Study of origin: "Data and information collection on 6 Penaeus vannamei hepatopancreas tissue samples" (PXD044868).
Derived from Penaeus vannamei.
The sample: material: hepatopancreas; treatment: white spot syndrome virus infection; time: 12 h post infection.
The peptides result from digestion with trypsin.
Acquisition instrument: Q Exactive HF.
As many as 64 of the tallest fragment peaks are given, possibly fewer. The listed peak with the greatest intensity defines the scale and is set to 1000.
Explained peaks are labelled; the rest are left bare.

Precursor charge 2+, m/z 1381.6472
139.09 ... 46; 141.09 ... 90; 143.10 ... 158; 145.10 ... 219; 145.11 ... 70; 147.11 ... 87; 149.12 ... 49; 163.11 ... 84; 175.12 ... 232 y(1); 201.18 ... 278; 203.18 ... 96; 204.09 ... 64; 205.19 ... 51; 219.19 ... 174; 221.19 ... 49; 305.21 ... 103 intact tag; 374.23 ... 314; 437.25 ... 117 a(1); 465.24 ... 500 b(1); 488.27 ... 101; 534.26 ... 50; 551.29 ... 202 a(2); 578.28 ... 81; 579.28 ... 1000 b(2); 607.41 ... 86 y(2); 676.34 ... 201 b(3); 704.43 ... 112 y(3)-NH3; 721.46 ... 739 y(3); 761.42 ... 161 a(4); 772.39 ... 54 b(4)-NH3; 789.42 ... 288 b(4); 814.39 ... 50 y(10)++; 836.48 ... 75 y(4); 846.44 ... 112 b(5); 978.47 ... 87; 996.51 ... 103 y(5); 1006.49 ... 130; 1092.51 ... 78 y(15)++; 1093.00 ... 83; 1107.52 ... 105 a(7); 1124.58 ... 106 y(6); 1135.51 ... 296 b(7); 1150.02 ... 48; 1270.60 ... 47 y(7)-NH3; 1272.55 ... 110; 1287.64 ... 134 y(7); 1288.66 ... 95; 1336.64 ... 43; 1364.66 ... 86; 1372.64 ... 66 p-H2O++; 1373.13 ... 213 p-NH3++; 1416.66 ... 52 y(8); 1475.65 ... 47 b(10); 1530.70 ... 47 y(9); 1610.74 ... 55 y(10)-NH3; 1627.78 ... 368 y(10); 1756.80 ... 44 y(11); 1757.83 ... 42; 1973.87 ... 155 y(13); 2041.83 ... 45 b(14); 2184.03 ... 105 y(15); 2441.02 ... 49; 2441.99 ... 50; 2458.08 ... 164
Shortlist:
- [iTRAQ8plex]-C[Carbamidomethyl]NPLGC[Carbamidomethyl]EPNEYQC[Carbamidomethyl]DNK[iTRAQ8plex]R (0.99)
Mods: an iTRAQ 8-plex tag on the N-terminus, carbamidomethylation on C1, carbamidomethylation on C6, carbamidomethylation on C13 and an iTRAQ 8-plex tag on K16
Share of listed intensity explained: 67%
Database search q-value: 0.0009
Protein: Basement membrane-specific heparan sulfate proteoglycan core protein (C7M84_024880, A0A3R7MHL2)
Protein positions: 123-139
Measured neutral mass: 2761.280 Da
Order not fixed by the main ion series: none